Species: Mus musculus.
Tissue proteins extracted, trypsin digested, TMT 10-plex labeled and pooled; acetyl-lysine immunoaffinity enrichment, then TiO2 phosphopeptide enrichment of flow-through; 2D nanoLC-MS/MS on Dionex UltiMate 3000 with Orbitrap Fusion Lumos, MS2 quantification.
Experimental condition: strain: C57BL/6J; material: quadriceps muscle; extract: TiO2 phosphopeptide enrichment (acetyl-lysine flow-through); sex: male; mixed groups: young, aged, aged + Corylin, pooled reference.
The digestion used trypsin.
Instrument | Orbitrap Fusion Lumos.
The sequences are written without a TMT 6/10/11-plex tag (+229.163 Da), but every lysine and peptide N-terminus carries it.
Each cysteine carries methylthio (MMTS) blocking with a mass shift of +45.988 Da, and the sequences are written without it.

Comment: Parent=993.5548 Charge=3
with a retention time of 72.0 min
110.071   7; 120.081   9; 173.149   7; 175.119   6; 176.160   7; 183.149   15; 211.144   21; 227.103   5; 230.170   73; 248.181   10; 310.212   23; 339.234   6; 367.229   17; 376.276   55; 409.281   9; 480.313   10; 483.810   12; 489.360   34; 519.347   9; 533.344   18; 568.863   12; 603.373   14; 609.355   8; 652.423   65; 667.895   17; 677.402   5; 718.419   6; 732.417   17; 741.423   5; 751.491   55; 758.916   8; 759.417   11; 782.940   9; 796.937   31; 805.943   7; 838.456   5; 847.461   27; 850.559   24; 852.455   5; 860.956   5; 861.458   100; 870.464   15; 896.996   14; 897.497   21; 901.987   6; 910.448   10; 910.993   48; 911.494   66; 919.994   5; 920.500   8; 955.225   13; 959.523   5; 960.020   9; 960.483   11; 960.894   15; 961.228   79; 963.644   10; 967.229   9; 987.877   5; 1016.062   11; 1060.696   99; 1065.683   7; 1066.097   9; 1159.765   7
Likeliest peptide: HLEKVAS[+79.9663]EEEEVPLVVYLK (confident)
PTMs: phosphorylation on S7; Formula: C125[13C]12H224N26[15N]3O41P; Monoisotopic mass: 2977.6386 Da; Error: +1.3 ppm; Intensity explained: 74%; Bonds covered: 14 of 18; Neutral mass: 2977.643 Da; Order taken from the database: S7-E11
Fragment matches:
110.071	H immonium
183.149	PL-CO internal
211.144	PL internal
230.170	tag ion
310.212	VPL internal
339.234	a_1
367.229	b_1
376.276	y_1
409.281	VPLV internal
480.313	b_2
483.810	b_4^2
489.360	y_2
533.344	b_5^2
568.863	b_6^2
603.373	b_7-H3PO4^2
609.355	b_3
652.423	y_3
667.895	b_8-H3PO4^2
732.417	b_9-H3PO4^2
751.491	y_4
796.937	b_10-H3PO4^2
850.559	y_5
861.458	b_11-H3PO4^2
910.448	b_11^2
910.993	b_12-H3PO4^2
911.494	b_12-H3PO4^2 iso1
959.523	b_13-H3PO4^2
960.020	b_13-H3PO4^2 iso1
960.894	prec-H3PO4^3
963.644	y_6
987.877	prec-NH3^3
1016.062	b_14-H3PO4^2
1060.696	y_7
1065.683	b_5
1159.765	y_8